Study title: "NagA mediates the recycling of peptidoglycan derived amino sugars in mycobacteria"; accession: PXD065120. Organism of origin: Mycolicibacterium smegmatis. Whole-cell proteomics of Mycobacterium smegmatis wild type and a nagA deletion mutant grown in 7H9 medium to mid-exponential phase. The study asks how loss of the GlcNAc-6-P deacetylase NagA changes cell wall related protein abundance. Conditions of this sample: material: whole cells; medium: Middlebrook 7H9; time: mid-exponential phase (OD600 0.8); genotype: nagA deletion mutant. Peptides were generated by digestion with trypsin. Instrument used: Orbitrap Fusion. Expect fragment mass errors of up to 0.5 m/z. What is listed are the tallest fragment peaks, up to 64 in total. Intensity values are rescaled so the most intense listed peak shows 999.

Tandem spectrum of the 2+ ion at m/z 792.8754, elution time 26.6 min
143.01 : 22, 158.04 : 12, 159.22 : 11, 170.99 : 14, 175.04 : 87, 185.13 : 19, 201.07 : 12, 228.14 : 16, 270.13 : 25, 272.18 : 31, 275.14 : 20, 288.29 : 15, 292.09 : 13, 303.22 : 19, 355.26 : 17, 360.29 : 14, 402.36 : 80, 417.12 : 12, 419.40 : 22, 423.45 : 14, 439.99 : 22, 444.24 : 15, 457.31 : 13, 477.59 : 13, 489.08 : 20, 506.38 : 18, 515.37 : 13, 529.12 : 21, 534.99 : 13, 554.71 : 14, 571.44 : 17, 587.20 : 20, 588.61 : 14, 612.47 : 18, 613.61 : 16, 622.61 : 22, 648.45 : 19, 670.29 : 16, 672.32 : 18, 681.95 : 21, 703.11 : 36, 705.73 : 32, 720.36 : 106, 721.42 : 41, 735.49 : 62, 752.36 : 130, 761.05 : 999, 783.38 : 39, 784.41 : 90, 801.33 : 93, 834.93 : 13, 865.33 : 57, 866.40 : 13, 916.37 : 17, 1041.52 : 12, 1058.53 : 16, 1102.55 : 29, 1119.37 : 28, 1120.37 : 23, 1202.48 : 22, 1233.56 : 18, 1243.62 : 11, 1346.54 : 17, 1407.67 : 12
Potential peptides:
#1 RYVSVDGGM(ox)SDNIR | near certain, 99%
Modified residues: oxidation on M9
Calculated mass: 1583.7362 Da
Error: +0.0 ppm
Share of listed intensity explained: 17%
Cleavages seen: 3 of 13
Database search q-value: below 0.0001
Protein: Diaminopimelate decarboxylase (lysA, Q9X5M1)
Protein positions: 356-369
Organism: Mycolicibacterium smegmatis
Precursor neutral mass: 1583.736 Da
Residues whose order the peaks leave open: R1-V3, S4-D6, G7-I13
Interpreted peaks: 175.04 y1 | 270.13 y2-H2O | 402.36 y3 or b3-NH3 | 419.40 b3 | 703.11 b6-NH3 | 720.36 b6 | 721.42 b6 13C | 865.33 y8 | 866.40 y8 13C